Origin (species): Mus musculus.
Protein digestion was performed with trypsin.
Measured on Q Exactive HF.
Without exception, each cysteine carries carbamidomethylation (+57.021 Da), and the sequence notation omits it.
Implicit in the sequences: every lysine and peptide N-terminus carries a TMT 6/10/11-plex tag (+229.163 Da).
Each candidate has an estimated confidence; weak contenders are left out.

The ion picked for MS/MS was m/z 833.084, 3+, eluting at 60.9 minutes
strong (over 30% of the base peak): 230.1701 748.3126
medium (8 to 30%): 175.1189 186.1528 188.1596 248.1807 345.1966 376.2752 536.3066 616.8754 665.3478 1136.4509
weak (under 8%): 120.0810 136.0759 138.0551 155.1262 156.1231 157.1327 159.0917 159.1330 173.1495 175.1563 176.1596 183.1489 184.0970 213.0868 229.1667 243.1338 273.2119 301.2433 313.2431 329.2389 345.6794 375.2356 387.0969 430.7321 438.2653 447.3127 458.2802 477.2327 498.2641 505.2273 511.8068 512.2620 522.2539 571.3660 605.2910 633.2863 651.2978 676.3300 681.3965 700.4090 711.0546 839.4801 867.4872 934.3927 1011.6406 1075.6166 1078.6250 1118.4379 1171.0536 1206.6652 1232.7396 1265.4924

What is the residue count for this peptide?
Residue count: 14.

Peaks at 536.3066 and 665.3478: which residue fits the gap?
The separation is 129.0412, consistent with glutamate (E) at residue mass 129.0426.

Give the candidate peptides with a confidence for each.
DCQDWSDEPIKECK [0.99]

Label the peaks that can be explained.
- immonium W, 159.0917
- whole tag, 230.1701
- b1, 345.1966
- y1, 376.2752
- a2, 477.2327
- b2, 505.2273
- y4^2+, 511.8068
- y2, 536.3066
- a3, 605.2910
- y6^2+, 616.8754
- b3, 633.2863
- y3, 665.3478
- y7^2+, 681.3965
- b4, 748.3126
- b5, 934.3927
- b7-H2O, 1118.4379
- b7, 1136.4509
- y6, 1232.7396
- b8, 1265.4924

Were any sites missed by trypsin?
Yes, 1: after K11.